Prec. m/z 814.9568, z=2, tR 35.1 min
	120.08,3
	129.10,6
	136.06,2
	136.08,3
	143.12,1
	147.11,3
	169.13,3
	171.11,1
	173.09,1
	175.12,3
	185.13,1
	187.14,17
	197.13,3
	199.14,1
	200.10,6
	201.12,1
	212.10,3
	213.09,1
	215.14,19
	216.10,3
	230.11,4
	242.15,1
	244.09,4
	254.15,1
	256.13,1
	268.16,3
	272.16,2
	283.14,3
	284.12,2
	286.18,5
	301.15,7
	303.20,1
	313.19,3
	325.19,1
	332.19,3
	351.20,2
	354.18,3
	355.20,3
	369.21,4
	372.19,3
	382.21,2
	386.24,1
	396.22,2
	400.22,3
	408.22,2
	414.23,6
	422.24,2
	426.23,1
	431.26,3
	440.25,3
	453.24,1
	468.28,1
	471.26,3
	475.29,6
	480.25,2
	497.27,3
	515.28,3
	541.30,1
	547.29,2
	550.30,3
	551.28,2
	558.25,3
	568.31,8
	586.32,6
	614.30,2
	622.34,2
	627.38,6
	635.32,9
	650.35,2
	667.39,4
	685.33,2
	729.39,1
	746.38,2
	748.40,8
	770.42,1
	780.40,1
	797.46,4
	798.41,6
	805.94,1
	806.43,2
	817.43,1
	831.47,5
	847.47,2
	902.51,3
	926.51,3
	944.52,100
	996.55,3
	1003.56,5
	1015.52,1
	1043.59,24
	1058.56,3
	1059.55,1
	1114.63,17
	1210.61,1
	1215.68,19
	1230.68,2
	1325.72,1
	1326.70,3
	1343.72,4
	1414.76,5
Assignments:
- 129.10: y_1-18
- 143.12: int(AV-28)
- 147.11: y_1
- 171.11: int(AV)
- 173.09: int(TA)
- 185.13: int(LA)
- 187.14: a_2
- 197.13: b_2-18
- 200.10: int(AQ)
- 212.10: int(QT-18)
- 215.14: b_2
- 216.10: int(GSA)
- 230.11: int(QT)
- 254.15: int(TAV-18)
- 268.16: b_3-18
- 272.16: int(TAV)
- 283.14: int(AQT-18)
- 286.18: b_3
- 301.15: int(AQT)
- 313.19: int(LAQ)
- 369.21: int(TAVP)
- 372.19: int(AQTA)
- 386.24: a_4
- 396.22: b_4-18
- 400.22: int(QTAV)
- 414.23: b_4
- 475.29: y_5
- 497.27: b_5-18
- 515.28: b_5
- 568.31: b_6-18
- 586.32: b_6
- 614.30: int(PVLC[Carbamidomethyl]GS)
- 635.32: y_6
- 748.40: y_7
- 847.47: y_8
- 926.51: y_9-18
- 944.52: y_9
- 1043.59: y_10
- 1114.63: y_11
- 1215.68: y_12
- 1325.72: y_13-18
- 1326.70: y_13-17
- 1343.72: y_13
- 1414.76: y_14
ID: TLAQTAVPVLC[Carbamidomethyl]GSALK
Assignment confidence: secure, 99%
Modified residues: carbamidomethylation on C11; Formula: C71H125N19O22S; Theoretical neutral mass: 1627.8967 Da; Precursor error: +1.4 ppm; Matched intensity: 72%; Backbone bonds with an ion: 11 of 15; Protein's organism: Homo sapiens; Neutral mass: 1627.899 Da; Order not shown by the fragments: T1-L2, G12-L15

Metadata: This sample is of Homo sapiens origin. Recorded for this sample: run type: fraction series; strain: Hep3B; material: cells; health: hepatocellular carcinoma; method: Q Exactive, data-dependent LC-MS/MS; fraction: fraction 13. The fragmentation method was HCD.